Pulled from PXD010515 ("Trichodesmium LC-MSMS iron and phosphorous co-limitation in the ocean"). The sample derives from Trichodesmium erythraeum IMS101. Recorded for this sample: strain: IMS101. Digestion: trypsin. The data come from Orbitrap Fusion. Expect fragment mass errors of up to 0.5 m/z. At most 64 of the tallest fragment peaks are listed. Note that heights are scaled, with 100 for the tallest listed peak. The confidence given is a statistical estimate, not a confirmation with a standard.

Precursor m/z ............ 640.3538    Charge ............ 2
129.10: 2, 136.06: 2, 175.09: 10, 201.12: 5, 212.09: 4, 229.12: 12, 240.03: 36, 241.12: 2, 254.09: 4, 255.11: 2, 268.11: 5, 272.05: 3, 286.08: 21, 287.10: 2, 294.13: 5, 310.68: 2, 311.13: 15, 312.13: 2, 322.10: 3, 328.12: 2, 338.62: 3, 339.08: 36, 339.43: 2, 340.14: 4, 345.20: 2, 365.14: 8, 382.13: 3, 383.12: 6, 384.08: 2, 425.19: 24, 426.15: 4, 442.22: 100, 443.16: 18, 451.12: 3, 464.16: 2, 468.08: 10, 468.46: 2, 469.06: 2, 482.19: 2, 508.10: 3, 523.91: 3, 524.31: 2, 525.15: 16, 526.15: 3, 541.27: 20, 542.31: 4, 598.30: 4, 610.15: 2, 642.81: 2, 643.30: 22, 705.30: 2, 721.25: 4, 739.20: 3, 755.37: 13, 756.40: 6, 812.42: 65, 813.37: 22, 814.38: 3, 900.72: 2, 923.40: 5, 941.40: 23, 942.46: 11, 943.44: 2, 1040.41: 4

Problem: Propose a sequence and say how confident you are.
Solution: [Gln->pyro-Glu]-QQVEGITVPGLR
Match confidence: 0.99

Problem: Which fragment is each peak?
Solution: y1 (175.09), a2 (212.09), b2 (240.03), a3 (311.13), b3-NH3 (322.10), y3-NH3 (328.12), b3 (339.08), y3 (345.20), y4-NH3 (425.19), y4-NH3 M+1 (426.15), y4 (442.22), y4 M+1 (443.16), b4-NH3 (451.12), b4 (468.08), b5-NH3 (508.10), y5-NH3 (524.31), b5 (525.15), b5 M+1 (526.15), y5 (541.27), y5 M+1 (542.31), b7-H2O (721.25), b7 (739.20), y7 (755.37), y7 M+1 (756.40), y8 (812.42), y8 M+1 (813.37), y9-H2O (923.40), y9 (941.40), y9 M+1 (942.46)

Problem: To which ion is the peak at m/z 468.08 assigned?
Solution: m/z 468.08 = b4; the first 4 residues (QQVE), charge 1+.

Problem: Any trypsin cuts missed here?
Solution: Missed sites: 0.